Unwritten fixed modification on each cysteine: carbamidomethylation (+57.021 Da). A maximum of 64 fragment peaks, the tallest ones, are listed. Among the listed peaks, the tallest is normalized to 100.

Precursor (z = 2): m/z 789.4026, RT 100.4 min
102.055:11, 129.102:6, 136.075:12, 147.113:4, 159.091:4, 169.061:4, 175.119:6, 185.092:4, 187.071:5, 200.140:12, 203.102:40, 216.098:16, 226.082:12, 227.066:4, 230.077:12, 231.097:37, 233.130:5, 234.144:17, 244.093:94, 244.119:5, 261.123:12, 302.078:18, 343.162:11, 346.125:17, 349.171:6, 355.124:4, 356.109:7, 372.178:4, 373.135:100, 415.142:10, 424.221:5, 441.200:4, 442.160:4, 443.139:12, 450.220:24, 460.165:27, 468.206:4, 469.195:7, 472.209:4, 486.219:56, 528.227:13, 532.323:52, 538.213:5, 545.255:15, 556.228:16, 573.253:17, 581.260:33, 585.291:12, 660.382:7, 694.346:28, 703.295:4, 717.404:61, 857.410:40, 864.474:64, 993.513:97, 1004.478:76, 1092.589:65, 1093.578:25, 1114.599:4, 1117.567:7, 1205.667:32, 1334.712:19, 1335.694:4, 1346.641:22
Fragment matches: imm. E at 102.055; y(1) at 175.119; a(2) at 216.098; b(2)-H2O at 226.082; b(2)-NH3 at 227.066; b(2) at 244.093; b(3)-H2O at 355.124; b(3)-NH3 at 356.109; internal-EEL at 372.178; b(3) at 373.135; b(4)-H2O at 468.206; b(4)-NH3 at 469.195; b(4) at 486.219; y(4) at 532.323; b(5) at 585.291; y(5) at 660.382; y(6) at 717.404; y(7) at 864.474; y(8) at 993.513; y(9) at 1092.589; y(10) at 1205.667; y(11) at 1334.712
First choice: NEELVEFGQPLFR
Certainty: secure, 99%
Other contenders: none
Modifications: none
Elemental formula: C72H108N18O22
Calculated mass: 1576.7886 Da
Error: +1.3 ppm
Matched intensity: 54%
Cleavages seen: 9 of 12
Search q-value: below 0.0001
Organism: Liquorilactobacillus hordei
Observed mass: 1576.791 Da
Probable second peptide in the scan: TEDNIFYIMTDSK (2+, m/z 788.86): y(1) at 147.113; b(2) at 231.097; y(2) at 234.144; b(3) at 346.125; y(3) at 349.171; y(4) at 450.220; b(4) at 460.165; b(5) at 573.253; y(5) at 581.260; y(6) at 694.346; y(7) at 857.410; y(8) at 1004.478

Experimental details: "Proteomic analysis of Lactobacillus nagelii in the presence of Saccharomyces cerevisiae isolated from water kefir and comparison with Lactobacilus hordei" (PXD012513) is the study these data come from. Conditions of this sample: organism: Liquorilactobacillus hordei; strain: TMW 1.1822; material: whole culture cells; treatment: none (single culture); time: 10 hour; medium: water kefir medium. Digestion enzyme: trypsin. Setup: Q Exactive HF, HCD.